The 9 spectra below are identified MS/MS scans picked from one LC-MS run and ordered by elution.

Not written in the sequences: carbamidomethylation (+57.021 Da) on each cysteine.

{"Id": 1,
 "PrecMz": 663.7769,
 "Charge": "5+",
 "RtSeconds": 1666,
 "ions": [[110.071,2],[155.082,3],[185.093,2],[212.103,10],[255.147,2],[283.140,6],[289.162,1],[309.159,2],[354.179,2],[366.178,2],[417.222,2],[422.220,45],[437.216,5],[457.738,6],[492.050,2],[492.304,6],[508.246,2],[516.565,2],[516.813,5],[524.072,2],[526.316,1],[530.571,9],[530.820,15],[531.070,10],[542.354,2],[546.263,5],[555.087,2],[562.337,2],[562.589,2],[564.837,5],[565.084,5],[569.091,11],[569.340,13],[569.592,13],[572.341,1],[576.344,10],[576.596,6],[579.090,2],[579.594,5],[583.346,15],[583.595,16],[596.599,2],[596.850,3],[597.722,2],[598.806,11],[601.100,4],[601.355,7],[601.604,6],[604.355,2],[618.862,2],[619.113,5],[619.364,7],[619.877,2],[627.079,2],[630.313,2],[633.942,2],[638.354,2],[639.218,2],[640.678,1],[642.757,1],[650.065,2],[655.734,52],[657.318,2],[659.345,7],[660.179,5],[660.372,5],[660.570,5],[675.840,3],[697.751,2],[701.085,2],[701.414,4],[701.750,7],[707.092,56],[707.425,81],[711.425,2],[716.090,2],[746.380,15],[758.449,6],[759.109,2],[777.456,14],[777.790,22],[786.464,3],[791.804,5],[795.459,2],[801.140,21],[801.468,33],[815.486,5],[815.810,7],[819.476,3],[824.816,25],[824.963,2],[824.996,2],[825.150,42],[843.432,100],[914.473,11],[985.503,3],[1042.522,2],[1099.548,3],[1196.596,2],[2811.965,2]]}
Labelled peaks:
imm. H: 110.071
internal-PG: 155.082
internal-PS: 185.093
internal-NP: 212.103
internal-PGGA: 283.140
y2: 289.162
internal-PGGAA: 354.179
internal-NPGP: 366.178
y3: 417.222
y7^2: 422.220
internal-PGPGGA: 437.216
y8^2: 457.738
b12^3: 542.354
y4: 546.263
y12^2: 598.806
b15^3: 655.734
y5: 659.345
parent-18^5: 660.179
parent-17^5: 660.372
parent-17^5 M+1: 660.570
y14^2: 675.840
b17^3: 707.092
b17^3 M+1: 707.425
y6: 746.380
b19^3: 758.449
b20^3: 777.456
b20^3 M+1: 777.790
b21^3: 801.140
b21^3 M+1: 801.468
b22^3: 824.816
b22^3 M+1: 825.150
y7: 843.432
y8: 914.473
y9: 985.503
y10: 1042.522
y11: 1099.548
y12: 1196.596
Likeliest peptide: RRRKKKKKHHLQPENPGPGGAAPSLEQNR
Certainty: 90%
Share of listed intensity explained: 69% | Bond coverage: 13 of 28 | Source protein: Ribosomal RNA processing protein 1 homolog B (RRP1B, Q14684) | Taxon: Homo sapiens

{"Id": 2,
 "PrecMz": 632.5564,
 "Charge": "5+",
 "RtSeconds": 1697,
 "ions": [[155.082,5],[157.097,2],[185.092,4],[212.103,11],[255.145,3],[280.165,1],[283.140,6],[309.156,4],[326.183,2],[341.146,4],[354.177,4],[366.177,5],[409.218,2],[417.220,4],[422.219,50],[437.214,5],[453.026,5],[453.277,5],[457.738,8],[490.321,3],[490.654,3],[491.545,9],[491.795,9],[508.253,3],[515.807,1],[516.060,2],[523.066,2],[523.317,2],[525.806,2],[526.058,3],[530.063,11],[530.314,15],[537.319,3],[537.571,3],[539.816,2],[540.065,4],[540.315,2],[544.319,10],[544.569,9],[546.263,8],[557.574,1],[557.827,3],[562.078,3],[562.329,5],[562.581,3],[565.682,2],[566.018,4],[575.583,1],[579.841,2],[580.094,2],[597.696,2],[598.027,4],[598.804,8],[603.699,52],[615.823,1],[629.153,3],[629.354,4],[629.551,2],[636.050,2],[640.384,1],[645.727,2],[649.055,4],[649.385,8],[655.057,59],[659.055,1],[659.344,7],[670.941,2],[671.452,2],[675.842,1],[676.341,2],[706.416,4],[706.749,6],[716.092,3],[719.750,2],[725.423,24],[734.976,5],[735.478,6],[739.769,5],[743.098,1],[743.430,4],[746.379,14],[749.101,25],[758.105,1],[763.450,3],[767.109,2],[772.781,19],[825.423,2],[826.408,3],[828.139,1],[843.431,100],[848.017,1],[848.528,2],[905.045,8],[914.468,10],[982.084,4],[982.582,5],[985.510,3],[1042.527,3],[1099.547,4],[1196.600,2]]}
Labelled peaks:
internal-PG: 155.082
internal-PS-28: 157.097
internal-PS: 185.092
internal-NP: 212.103
internal-PGGA: 283.140
internal-PGPG: 309.156
internal-PEN: 341.146
internal-PGGAA: 354.177
internal-NPGP: 366.177
y3: 417.220
y7^2: 422.219
internal-PGPGGA: 437.214
y8^2: 457.738
b11^3: 490.321
b11^3 M+1: 490.654
y4: 546.263
b13^3: 565.682
b13^3 M+1: 566.018
y12^2: 598.804
b14^3: 603.699
parent-17^5: 629.153
parent-17^5 M+1: 629.354
parent-17^5 M+2: 629.551
b15^3: 636.050
b16^3: 655.057
y5: 659.344
b10^2: 670.941
y14^2: 675.842
y14^2 M+1: 676.341
b18^3: 706.416
b18^3 M+1: 706.749
b19^3: 725.423
b11^2: 734.976
b11^2 M+1: 735.478
y6: 746.379
b20^3: 749.101
b21^3: 772.781
y7-18: 825.423
y7-17: 826.408
y7: 843.431
b13^2: 848.017
b14^2: 905.045
y8: 914.468
b16^2: 982.084
b16^2 M+1: 982.582
y9: 985.510
y10: 1042.527
y11: 1099.547
y12: 1196.600
Likeliest peptide: RRKKKKKHHLQPENPGPGGAAPSLEQNR
Certainty: 99%
Share of listed intensity explained: 74% | Bond coverage: 15 of 27 | Source protein: Ribosomal RNA processing protein 1 homolog B (RRP1B, Q14684) | Taxon: Homo sapiens

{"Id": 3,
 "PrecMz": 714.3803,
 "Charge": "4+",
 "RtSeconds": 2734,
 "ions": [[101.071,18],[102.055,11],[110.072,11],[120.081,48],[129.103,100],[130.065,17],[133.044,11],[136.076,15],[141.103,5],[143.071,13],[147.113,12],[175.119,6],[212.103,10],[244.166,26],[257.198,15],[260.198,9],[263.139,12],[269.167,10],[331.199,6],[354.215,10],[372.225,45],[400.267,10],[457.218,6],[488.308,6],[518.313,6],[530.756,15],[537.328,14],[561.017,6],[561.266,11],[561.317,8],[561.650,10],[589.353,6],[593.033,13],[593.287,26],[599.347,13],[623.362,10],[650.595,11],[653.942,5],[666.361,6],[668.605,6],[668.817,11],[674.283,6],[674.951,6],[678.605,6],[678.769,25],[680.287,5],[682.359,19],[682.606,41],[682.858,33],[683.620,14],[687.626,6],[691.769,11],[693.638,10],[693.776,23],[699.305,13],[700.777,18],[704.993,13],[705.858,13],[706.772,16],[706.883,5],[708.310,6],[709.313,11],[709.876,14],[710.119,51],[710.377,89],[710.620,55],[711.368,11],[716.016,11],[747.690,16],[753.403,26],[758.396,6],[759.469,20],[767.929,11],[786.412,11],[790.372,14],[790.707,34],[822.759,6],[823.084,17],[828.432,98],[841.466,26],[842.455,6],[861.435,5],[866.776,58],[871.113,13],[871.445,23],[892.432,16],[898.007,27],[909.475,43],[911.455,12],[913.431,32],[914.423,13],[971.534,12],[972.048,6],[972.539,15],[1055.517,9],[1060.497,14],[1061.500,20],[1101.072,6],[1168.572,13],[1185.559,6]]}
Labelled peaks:
imm. E: 102.055
imm. H: 110.072
imm. F: 120.081
b2^2: 129.103
imm. C(cam): 133.044
y1: 147.113
internal-PN: 212.103
y2: 244.166
b2: 257.198
y4^2: 269.167
b3-18: 354.215
b3: 372.225
y3: 400.267
y7^2: 457.218
b9^2: 518.313
y8^2: 530.756
y4: 537.328
b15^3: 561.317
b15^3 M+1: 561.650
y5: 666.361
y23^4: 682.359
y23^4 M+1: 682.606
y23^4 M+2: 682.858
parent-18^4: 709.876
parent-17^4: 710.119
parent-17^4 M+1: 710.377
y6: 753.403
b14^2: 767.929
y21^3: 828.432
b15^2: 841.466
y22^3: 866.776
b22^3: 871.113
b22^3 M+1: 871.445
b16^2: 898.007
y23^3: 909.475
y7: 913.431
b17^2: 971.534
y8: 1060.497
y18^2: 1101.072
Likeliest peptide: KKDPNAPKRPPSAFFLFCSEHRPK
Certainty: 99%
Share of listed intensity explained: 57% | Bond coverage: 15 of 23 | Source protein: High mobility group protein B2 (HMGB2, P26583) | Taxon: Homo sapiens

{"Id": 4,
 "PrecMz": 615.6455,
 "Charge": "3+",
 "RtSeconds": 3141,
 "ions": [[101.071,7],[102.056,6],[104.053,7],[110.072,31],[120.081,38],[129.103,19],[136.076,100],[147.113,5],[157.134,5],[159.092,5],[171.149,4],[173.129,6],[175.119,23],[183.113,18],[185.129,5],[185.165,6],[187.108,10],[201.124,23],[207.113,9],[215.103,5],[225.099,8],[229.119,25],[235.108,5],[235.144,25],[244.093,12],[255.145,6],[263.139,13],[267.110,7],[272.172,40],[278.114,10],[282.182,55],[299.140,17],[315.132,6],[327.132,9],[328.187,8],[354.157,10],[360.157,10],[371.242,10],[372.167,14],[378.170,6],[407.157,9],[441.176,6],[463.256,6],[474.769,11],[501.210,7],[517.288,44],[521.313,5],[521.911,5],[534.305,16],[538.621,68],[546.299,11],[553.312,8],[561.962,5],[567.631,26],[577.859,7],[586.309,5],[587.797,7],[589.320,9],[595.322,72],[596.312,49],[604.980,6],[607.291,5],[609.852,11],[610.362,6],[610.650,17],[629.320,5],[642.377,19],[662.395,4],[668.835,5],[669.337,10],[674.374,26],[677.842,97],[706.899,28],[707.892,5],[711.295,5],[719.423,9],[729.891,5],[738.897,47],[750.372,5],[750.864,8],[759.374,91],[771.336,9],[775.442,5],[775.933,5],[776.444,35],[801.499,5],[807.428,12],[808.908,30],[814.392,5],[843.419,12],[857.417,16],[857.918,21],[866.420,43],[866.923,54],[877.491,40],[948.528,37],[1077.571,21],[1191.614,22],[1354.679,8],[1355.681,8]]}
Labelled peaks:
imm. E: 102.056
imm. Y: 136.076
y1: 175.119
internal-N[Deamidated]V-28: 187.108
a2: 201.124
internal-N[Deamidated]V: 215.103
b2: 229.119
internal-VY-28: 235.144
internal-NE: 244.093
y2-17: 255.145
internal-VY: 263.139
y2: 272.172
internal-YN: 278.114
internal-YY-28: 299.140
internal-NEA: 315.132
internal-YY: 327.132
b3: 328.187
y3: 371.242
internal-N[Deamidated]VY: 378.170
internal-YNE: 407.157
internal-YYN: 441.176
y9^2: 474.769
y4: 534.305
y11-17^2: 587.797
y11^2: 596.312
y5: 662.395
y12-18^2: 668.835
y12^2: 677.842
y6: 719.423
y13-18^2: 750.372
y13-17^2: 750.864
y13^2: 759.374
y7: 776.444
y14^2: 808.908
y15-18^2: 857.417
y15-18^2 M+1: 857.918
y15^2: 866.420
y15^2 M+1: 866.923
y8: 877.491
y9: 948.528
y10: 1077.571
y11: 1191.614
y12: 1354.679
y12 M+1: 1355.681
Likeliest peptide: IN[Deamidated]VYYNEATGGKYVPR
Certainty: 99%
Share of listed intensity explained: 56% | Bond coverage: 15 of 15 | Source protein: Tubulin beta-4B chain (TUBB4B, P68371) | Taxon: Homo sapiens

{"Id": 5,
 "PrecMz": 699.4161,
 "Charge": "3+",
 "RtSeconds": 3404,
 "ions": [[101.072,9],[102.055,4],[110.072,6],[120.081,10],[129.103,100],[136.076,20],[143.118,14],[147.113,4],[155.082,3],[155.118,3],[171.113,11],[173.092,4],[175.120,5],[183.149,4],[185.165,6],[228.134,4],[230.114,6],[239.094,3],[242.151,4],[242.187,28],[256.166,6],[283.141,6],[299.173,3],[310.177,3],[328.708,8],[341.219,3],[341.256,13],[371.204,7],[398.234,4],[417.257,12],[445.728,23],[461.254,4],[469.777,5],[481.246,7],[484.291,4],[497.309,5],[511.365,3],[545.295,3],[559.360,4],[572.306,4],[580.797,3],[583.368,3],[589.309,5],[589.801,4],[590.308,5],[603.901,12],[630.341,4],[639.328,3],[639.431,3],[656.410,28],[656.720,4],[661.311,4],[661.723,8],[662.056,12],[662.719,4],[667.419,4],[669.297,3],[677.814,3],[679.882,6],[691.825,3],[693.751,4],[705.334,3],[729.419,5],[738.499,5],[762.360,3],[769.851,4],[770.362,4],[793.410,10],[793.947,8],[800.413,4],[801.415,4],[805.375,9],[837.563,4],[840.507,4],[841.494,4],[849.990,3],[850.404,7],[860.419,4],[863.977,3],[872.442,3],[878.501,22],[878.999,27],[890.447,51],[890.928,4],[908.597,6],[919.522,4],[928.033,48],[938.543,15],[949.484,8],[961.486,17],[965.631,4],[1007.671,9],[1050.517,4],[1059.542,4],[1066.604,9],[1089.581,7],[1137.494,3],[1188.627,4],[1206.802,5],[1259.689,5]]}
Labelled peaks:
imm. Q: 101.072
imm. F: 120.081
y1-18: 129.103
internal-GL-28: 143.118
y1: 147.113
internal-PG: 155.082
internal-GL: 171.113
internal-QV: 228.134
internal-LQ: 242.151
b2: 242.187
internal-GLQ: 299.173
internal-LQV: 341.219
b3: 341.256
y3: 417.257
y8^2: 445.728
y9^2: 481.246
b5: 511.365
y10^2: 545.295
y5: 589.309
b12^2: 603.901
y12^2: 630.341
y19^3: 661.723
y19^3 M+1: 662.056
y13^2: 679.882
parent-17^3: 693.751
y14^2: 729.419
b7: 738.499
b8: 837.563
b17^2: 840.507
y16^2: 849.990
y8-18: 872.442
y17^2: 878.501
y17^2 M+1: 878.999
y8: 890.447
b9: 908.597
y18-17^2: 919.522
y18^2: 928.033
y9: 961.486
b10: 1007.671
y10: 1089.581
b12: 1206.802
y12: 1259.689
Likeliest peptide: LKVGLQVVAVKAPGFGDNRK
Certainty: 99%
Share of listed intensity explained: 62% | Bond coverage: 15 of 19 | Source protein: 60 kDa heat shock protein, mitochondrial (HSPD1, P10809) | Taxon: Homo sapiens

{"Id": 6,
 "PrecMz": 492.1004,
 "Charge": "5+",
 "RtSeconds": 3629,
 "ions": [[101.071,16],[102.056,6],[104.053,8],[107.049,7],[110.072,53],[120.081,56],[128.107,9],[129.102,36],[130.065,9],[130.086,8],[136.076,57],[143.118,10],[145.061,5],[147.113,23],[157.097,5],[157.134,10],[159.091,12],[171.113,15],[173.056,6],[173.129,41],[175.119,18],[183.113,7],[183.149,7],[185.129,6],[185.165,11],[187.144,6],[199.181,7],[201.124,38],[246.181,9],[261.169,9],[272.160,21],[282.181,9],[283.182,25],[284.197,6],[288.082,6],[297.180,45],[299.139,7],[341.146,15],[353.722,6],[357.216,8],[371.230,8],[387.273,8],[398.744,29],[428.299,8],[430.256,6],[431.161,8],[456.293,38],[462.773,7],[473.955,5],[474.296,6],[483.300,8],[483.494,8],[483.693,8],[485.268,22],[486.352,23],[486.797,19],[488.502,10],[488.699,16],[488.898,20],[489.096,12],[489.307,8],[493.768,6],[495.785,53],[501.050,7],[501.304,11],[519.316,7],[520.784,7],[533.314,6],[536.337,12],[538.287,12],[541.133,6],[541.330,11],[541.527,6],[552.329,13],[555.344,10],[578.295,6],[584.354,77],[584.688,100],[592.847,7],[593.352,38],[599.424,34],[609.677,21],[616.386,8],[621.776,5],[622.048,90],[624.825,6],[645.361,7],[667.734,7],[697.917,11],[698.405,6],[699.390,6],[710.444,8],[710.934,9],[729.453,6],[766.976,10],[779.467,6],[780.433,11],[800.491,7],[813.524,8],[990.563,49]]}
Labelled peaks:
imm. Q: 101.071
imm. H: 110.072
imm. F: 120.081
y1: 175.119
b5^2: 297.180
b6^2: 353.722
y7^2: 398.744
a4: 428.299
b4: 456.293
y8^2: 462.773
b12^3: 473.955
parent-18^5: 488.502
parent-17^5: 488.699
parent-17^5 M+1: 488.898
parent-17^5 M+2: 489.096
y9^2: 519.316
y14^3: 555.344
y15^3: 584.354
y15^3 M+1: 584.688
y10^2: 592.847
b5: 593.352
y16^3: 622.048
y17^3: 667.734
y12^2: 697.917
b13^2: 766.976
Likeliest peptide: TRVVHLSLRPIFLQPGRPLTR
Certainty: 99%
Share of listed intensity explained: 42% | Bond coverage: 10 of 20 | Source protein: Protein RRP5 homolog (PDCD11, Q14690) | Taxon: Homo sapiens

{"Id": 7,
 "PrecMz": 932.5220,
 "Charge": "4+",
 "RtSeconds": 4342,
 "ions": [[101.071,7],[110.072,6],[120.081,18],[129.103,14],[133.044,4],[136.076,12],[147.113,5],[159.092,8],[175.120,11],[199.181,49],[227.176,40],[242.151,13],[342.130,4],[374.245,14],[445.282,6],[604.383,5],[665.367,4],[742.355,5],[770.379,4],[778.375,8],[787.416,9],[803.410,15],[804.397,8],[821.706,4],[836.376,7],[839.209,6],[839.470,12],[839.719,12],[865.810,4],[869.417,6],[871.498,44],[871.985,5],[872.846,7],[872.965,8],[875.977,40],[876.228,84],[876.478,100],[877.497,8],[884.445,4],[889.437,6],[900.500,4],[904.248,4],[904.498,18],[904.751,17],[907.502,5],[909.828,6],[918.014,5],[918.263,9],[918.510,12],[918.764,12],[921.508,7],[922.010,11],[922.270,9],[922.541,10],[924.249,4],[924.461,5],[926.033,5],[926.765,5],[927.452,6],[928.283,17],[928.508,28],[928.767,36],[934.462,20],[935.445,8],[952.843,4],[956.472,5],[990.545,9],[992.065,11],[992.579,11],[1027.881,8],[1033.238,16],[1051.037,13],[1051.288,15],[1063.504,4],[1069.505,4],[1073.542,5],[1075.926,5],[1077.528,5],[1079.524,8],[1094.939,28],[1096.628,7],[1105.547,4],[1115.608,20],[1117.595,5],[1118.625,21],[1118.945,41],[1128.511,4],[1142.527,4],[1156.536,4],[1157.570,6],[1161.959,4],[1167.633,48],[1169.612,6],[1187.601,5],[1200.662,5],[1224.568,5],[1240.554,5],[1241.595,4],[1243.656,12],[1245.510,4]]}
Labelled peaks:
imm. Q: 101.071
imm. H: 110.072
imm. F: 120.081
imm. Y: 136.076
y1: 175.120
a2: 199.181
b2: 227.176
b3: 374.245
b4: 445.282
y10^2: 604.383
y29^4: 839.209
y22^3: 871.498
b16^2: 872.965
y30^4: 875.977
y30^4 M+1: 876.228
y30^4 M+2: 876.478
y31^4: 904.248
y31^4 M+1: 904.498
y31^4 M+2: 904.751
y23^3: 909.828
parent-17^4: 928.283
y24^3: 952.843
y25^3: 990.545
y16^2: 992.065
y26^3: 1033.238
y27^3: 1075.926
y28^3: 1094.939
b10: 1115.608
y29^3: 1118.625
y30^3: 1167.633
b21-17^2: 1187.601
Likeliest peptide: LIFAGKQLEDGRTLSDYNIQKESTLHLVLRLR
Certainty: 90%
Share of listed intensity explained: 54% | Bond coverage: 13 of 31

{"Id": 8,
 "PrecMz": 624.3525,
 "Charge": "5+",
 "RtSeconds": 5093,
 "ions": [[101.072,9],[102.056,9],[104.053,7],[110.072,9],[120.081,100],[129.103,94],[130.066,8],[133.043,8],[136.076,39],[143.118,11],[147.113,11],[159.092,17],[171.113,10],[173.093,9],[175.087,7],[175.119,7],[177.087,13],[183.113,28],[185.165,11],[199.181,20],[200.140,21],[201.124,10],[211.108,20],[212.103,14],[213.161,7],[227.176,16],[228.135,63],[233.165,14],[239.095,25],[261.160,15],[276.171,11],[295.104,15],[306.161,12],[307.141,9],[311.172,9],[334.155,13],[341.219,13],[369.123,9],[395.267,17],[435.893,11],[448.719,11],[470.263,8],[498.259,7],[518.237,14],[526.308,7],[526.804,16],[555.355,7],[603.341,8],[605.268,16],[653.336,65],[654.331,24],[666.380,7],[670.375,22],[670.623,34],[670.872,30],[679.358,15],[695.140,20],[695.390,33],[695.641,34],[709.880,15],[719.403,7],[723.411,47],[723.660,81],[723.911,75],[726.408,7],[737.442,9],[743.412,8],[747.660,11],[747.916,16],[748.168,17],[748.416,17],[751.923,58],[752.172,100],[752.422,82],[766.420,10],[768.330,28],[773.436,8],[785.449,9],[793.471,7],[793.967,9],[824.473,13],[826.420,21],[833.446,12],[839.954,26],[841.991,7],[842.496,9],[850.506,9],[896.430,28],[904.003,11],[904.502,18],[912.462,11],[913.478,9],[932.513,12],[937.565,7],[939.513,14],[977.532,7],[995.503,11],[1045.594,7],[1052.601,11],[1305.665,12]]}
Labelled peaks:
imm. Q: 101.072
imm. F: 120.081
y1-18: 129.103
imm. C(cam): 133.043
imm. Y: 136.076
y1: 147.113
a2: 200.140
b2-17: 211.108
b2: 228.135
y2: 307.141
internal-PNV: 311.172
b3: 341.219
y11^3: 435.893
y7^2: 448.719
y8^2: 498.259
y4: 518.237
b9^2: 526.308
y5: 605.268
y11^2: 653.336
y12^2: 709.880
y13^2: 766.420
y6: 768.330
b13-17^2: 785.449
b13^2: 793.967
y14^2: 839.954
b14-17^2: 841.991
b14-17^2 M+1: 842.496
b14^2: 850.506
y7: 896.430
y15^2: 904.003
y15^2 M+1: 904.502
b8: 937.565
y16^2: 977.532
y8: 995.503
y11: 1305.665
Likeliest peptide: LNLVQRNVNIFKFIIPNVVKYSPNCK
Certainty: 99%
Share of listed intensity explained: 37% | Bond coverage: 17 of 25 | Source protein: L-lactate dehydrogenase A chain (LDHA, P00338) | Taxon: Homo sapiens

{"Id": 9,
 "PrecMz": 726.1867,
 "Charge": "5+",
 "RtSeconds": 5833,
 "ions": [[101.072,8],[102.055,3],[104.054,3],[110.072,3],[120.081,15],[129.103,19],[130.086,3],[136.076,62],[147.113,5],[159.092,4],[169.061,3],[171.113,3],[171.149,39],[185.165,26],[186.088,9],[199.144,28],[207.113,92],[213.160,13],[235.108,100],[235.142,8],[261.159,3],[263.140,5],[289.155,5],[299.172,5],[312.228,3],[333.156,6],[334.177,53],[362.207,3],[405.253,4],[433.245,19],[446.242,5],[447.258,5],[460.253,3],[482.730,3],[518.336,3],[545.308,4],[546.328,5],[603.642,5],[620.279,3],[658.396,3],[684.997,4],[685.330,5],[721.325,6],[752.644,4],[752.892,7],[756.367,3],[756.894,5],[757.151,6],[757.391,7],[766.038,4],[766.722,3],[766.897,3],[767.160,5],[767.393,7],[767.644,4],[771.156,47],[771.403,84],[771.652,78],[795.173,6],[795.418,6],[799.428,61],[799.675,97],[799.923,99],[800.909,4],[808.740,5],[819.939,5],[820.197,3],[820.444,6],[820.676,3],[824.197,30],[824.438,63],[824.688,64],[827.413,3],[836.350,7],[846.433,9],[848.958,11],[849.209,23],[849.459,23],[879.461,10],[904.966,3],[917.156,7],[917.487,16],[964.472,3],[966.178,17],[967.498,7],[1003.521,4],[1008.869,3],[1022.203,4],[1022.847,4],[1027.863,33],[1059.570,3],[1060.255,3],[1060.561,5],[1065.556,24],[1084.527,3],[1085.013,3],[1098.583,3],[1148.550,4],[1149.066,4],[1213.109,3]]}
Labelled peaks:
imm. Q: 101.072
imm. E: 102.055
imm. F: 120.081
y1-18: 129.103
y1-17: 130.086
imm. Y: 136.076
y1: 147.113
imm. W: 159.092
a2: 207.113
b2: 235.108
internal-LGQ: 299.172
internal-VVL: 312.228
internal-GQF: 333.156
b3: 334.177
internal-YVV: 362.207
a4: 405.253
b4: 433.245
internal-LGQF: 446.242
y5: 460.253
y9^2: 482.730
a5: 518.336
b5: 546.328
y15^3: 603.642
y6: 620.279
y17^3: 684.997
y17^3 M+1: 685.330
y7: 721.325
y19^3: 766.038
y20^3: 808.740
y8: 836.350
y21^3: 846.433
y22^3: 879.461
y15^2: 904.966
y23^3: 917.156
y23^3 M+1: 917.487
y24^3: 966.178
y25^3: 1008.869
y26^3: 1027.863
y27^3: 1065.556
y18^2: 1084.527
y28^3: 1098.583
y19^2: 1148.550
Likeliest peptide: AYVVLGQFLVLKKDEDLFREWLKDTCGANAK
Certainty: 99%
Share of listed intensity explained: 38% | Bond coverage: 20 of 30 | Source protein: Barrier-to-autointegration factor (BANF1, O75531) | Taxon: Homo sapiens

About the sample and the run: The biological material was derived from Homo sapiens. Conditions of this sample: extract: K-GG peptide immunoprecipitation. The protease here was trypsin. Fragmentation method: HCD.